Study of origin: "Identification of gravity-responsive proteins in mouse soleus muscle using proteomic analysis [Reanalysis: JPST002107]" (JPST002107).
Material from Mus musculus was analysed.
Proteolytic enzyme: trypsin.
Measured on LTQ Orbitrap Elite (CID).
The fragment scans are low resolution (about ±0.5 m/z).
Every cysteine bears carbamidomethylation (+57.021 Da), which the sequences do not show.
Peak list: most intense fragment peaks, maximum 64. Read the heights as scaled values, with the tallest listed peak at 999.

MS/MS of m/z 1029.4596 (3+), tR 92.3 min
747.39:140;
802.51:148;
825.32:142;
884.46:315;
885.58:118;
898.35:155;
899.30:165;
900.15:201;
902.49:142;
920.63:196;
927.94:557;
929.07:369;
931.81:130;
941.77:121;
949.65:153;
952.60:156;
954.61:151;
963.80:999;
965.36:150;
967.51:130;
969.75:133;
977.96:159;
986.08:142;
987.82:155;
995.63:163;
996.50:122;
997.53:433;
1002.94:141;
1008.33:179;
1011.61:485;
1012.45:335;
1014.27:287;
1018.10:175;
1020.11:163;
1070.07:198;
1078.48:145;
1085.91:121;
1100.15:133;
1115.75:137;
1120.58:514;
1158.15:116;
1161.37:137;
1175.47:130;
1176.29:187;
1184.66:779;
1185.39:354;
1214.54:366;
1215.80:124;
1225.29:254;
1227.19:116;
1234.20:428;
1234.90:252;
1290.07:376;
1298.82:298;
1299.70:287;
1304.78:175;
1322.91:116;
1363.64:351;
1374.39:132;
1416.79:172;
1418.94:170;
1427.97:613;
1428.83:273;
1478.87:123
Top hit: MTEEEVETVLAGHEDSN(+0.98)GCINYEAFLK, probability 0.98
Modified residues: deamidation on N17; Calculated mass: 3085.3532 Da; Explained intensity: 37%; Cleavages seen: 13 of 26; Neutral mass: 3085.357 Da
Explained peaks: 963.80 y17 2+; 1184.66 y21 2+; 1427.97 y25 2+; 927.94 y16 2+; 997.53 y8; 1234.20 y22 2+; 1214.54 y10; 884.46 y7; 1298.82 y23 2+; 1416.79 y12; 899.30 y15 2+; 1020.11 y18 2+; 965.36 b18 2+; 1161.37 b10; 885.58 y7 isotope